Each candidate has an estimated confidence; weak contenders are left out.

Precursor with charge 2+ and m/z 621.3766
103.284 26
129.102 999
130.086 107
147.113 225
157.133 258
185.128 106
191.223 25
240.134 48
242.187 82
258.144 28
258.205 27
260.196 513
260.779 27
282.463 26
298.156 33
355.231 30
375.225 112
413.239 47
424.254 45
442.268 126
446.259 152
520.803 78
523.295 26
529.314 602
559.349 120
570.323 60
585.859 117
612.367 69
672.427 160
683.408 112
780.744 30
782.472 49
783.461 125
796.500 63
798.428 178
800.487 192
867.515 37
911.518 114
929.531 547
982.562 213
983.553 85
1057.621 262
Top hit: ALKEQLLADLK
How sure: confident, 99%
Could also be: none in contention
Monoisotopic mass: 1240.7391 Da
Intensity explained: 92%
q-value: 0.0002
Protein match: GatB/YqeY domain-containing protein (CPZ25_017450, A0A4P9CDS7)
Protein positions: 2-12
Species: Eubacterium maltosivorans
Measured neutral mass: 1240.739 Da
Order taken from the database: none
Annotated peaks: 129.102 [y1-18], 130.086 [y1-17], 147.113 [y1], 157.133 [a2], 185.128 [b2], 240.134 [int. KE-18], 242.187 [y2-18], 258.144 [int. KE], 260.196 [y2], 375.225 [y3], 413.239 [int. LLAD], 424.254 [b4-18], 442.268 [b4], 446.259 [y4], 520.803 [y9-17^2], 529.314 [y9^2], 559.349 [y5], 570.323 [b5], 585.859 [y10^2], 612.367 [precursor-18^2], 672.427 [y6], 683.408 [b6], 782.472 [y7-18], 783.461 [y7-17], 796.500 [b7], 800.487 [y7], 867.515 [b8], 911.518 [y8-18], 929.531 [y8], 982.562 [b9], 1057.621 [y9]

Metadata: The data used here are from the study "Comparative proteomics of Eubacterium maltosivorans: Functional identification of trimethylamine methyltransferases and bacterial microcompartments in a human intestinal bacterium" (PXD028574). The material is from Eubacterium maltosivorans. Eubacterium maltosivorans, a human gut bacterium, was grown on different quaternary amines (carnitine, choline, betaine) and a further condition to identify proteins such as trimethylamine methyltransferases and bacterial microcompartment proteins involved in their degradation. Each condition was done in two biological replicates and analysed by shotgun proteomics. Sample details: material: cells; medium: basal medium with 2.5 g/L peptone and 2.5 g/L yeast extract; time: late exponential phase. Peptides were produced with trypsin as the protease. Acquisition details: instrument Orbitrap Exploris 480, fragmentation HCD.